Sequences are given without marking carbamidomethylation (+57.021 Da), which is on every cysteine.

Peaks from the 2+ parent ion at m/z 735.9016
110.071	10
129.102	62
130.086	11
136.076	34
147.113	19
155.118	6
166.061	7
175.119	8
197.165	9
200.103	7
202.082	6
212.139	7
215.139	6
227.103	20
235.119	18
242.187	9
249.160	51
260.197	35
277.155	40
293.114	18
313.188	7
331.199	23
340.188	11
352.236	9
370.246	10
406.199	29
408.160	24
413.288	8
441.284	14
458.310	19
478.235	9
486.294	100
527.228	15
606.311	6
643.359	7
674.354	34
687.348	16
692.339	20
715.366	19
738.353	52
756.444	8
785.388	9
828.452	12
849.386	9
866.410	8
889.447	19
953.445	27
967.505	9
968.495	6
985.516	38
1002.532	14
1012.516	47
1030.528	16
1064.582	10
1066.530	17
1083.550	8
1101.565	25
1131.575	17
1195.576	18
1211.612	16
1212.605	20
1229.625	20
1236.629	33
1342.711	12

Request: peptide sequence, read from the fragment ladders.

Precursor record: m/z 735.9016 | charge 2+ | neutral mass 1469.789 Da.

y ions read from the C-terminal end; the starting point is water plus a proton (19.018):
y1 147.113: +128.095 = K
y2 260.197: +113.084 = L/I
y4 486.294: +226.097 = possibly E + P
y6 715.366: +229.072 = possibly D + N
y7 828.452: +113.086 = L/I
y 1030.528: +202.076 = possibly A + M, or D + S, or T + T
y 1101.565: +71.037 = A
y 1229.625: +128.060 = Q
y 1342.711: +113.086 = L/I
Final y -> MH+: 128.08 = K

b ladder, read from the N-terminal end, beginning with a proton (1.007):
b2 242.187: +241.180 = possibly K + L/I
b3 370.246: +128.059 = Q
b4 441.284: +71.038 = A
b 643.359: +202.075 = possibly A + M, or D + S
b 756.444: +113.085 = L/I
b 985.516: +229.072 = possibly D + N
b 1211.612: +226.096 = possibly E + P
MH+ - H2O - last b ion: 241.17 = possibly K + L/I

These singly charged ions give only part of the sequence: KLQA<202.075>L<229.072><226.096>LK. Mass does not tell L from I, so L stands for either.

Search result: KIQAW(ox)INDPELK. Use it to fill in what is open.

- W(ox): calculated 202.074, observed 202.075
- ND: calculated 229.070, observed 229.072
- PE: calculated 226.095, observed 226.096
The whole peptide comes to 1469.788 Da, against 1469.789 measured.

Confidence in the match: confident, 99%
Interpreted peaks: 129.102 [y1-H2O], 130.086 [y1-NH3], 147.113 [y1], 200.103 [int QA], 227.103 [int PE], 242.187 [b2], 260.197 [y2], 313.188 [int IQA], 340.188 [int PEL], 352.236 [b3-H2O], 370.246 [b3], 413.288 [a4], 441.284 [b4], 486.294 [y4], 606.311 [b10++], 643.359 [b5], 715.366 [y6], 756.444 [b6], 828.452 [y7], 967.505 [b8-H2O], 968.495 [b8-NH3], 985.516 [b8], 1012.516 [y8-H2O], 1030.528 [y8], 1083.550 [y9-H2O], 1101.565 [y9], 1211.612 [b10], 1212.605 [y10-NH3], 1229.625 [y10], 1342.711 [y11]